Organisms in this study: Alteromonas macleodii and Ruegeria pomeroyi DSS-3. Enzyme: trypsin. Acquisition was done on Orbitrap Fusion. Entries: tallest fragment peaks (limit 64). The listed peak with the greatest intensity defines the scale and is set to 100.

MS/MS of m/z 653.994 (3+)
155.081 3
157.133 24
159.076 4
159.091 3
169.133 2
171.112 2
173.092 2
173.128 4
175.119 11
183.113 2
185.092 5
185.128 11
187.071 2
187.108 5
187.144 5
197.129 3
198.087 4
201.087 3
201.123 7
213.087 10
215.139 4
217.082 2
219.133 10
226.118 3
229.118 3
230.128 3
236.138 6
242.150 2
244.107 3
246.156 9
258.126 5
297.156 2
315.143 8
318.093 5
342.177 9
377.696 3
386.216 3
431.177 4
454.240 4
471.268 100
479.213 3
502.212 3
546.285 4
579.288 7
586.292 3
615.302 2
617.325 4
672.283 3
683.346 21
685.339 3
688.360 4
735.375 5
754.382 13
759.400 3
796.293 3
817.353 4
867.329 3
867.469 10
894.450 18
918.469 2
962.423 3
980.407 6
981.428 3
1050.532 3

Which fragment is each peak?
PG internal	155.081
a(2)	157.133
IS-CO internal	173.128
y(1)	175.119
IS-H2O internal	183.113
PD-CO internal	185.092
b(2)	185.128
IS internal	201.123
PD internal	213.087
PGA internal	226.118
DL internal	229.118
y(5)^2+	236.138
y(2)	246.156
PGAA internal	297.156
SDD internal	318.093
y(7)^2+	342.177
y(8)^2+	377.696
ISDD internal	431.177
y(5)-NH3	454.240
y(5)	471.268
LSDY internal	479.213
b(5)	502.212
y(6)	586.292
b(6)	615.302
y(7)	683.346
y(8)	754.382
b(8)	817.353
y(9)	867.469

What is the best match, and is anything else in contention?
AISDDLSDYIIAPDPGAAR
Posterior probability: 0.99
Looks chimeric with: ALGDVTVLAAGASAAAAGEAAAK, charge 3, m/z 652.68; its peaks: b(3) 242.150, y(6) 546.285, y(7) 617.325, y(8) 688.360, y(9) 759.400